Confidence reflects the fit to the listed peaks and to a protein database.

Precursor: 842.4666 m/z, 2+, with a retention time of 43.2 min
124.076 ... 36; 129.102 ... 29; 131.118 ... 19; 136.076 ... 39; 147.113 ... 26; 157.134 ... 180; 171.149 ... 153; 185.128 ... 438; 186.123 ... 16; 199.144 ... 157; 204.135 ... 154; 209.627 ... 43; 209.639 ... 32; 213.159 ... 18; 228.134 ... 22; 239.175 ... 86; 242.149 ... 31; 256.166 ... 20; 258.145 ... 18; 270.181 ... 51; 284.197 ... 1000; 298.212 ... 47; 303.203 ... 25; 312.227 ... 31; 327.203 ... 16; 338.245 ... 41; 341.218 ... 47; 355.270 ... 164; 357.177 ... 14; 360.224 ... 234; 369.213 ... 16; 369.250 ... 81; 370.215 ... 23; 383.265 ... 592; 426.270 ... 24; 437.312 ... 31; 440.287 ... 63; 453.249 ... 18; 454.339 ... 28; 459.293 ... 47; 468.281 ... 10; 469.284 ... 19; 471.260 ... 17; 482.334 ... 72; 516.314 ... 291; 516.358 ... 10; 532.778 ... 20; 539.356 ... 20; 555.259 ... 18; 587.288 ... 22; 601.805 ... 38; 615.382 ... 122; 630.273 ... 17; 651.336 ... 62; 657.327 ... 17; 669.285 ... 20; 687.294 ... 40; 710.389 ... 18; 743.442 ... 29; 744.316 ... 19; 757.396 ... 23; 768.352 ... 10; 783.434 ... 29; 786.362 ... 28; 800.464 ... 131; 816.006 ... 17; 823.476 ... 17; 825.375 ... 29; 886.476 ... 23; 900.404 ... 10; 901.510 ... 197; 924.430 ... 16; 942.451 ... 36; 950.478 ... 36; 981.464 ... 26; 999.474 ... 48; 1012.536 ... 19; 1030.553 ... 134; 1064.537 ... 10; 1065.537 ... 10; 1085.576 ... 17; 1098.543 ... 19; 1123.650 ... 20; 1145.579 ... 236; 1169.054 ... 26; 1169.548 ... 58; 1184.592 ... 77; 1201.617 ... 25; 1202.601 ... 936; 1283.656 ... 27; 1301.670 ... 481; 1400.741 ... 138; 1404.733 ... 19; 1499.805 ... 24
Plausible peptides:
  AIVVVGN[Deamidated]ETGQVGVGVGK, almost certain
Modifications: deamidation on N7
Molecular formula: C73H126N20O25
Error: -1.0 ppm
Bond coverage: 16 of 17
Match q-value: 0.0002
Protein match: Small ribosomal subunit protein uS5 (rpsE, P73304)
Species: Synechocystis sp.
Observed mass: 1682.919 Da
Order not fixed by the main ion series: A1-I2
Peak assignments: b3 (284.197), y13 (1202.601), b4 (383.265), y14 (1301.670), b2 (185.128), y6 (516.314), y12 (1145.579), y4 (360.224), y10 (901.510), a2 (157.134), a4 (355.270), int VV (199.144), y2 (204.135), int VV-CO (171.149), y15 (1400.741), y11 (1030.553), y9 (800.464), y7 (615.382), y13-H2O (1184.592), b5 (482.334), y14^2 (651.336), int VVV (298.212), y5 (459.293), y13^2 (601.805), int IVV (312.227), y8 (743.442), y1-H2O (129.102), a5 (454.339), y14-H2O (1283.656), y1 (147.113), y3 (303.203), y16 (1499.805), int QV (228.134), b6 (539.356), int VVG (256.166), y11-H2O (1012.536), int IV (213.159), y2-H2O (186.123)

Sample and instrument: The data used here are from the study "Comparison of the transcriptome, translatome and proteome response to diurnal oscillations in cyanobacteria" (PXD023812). Source species: Synechocystis sp. PCC 6803 substr. GT-I. Conditions of this sample: strain: PCC 6803 substrain GT-I; material: cells; medium: BG-11; setting: turbidostat photobioreactor, artificial day-night light regime, 7% CO2. The digestion used trypsin. Fragmentation was carried out by HCD, with Q Exactive HF as the instrument.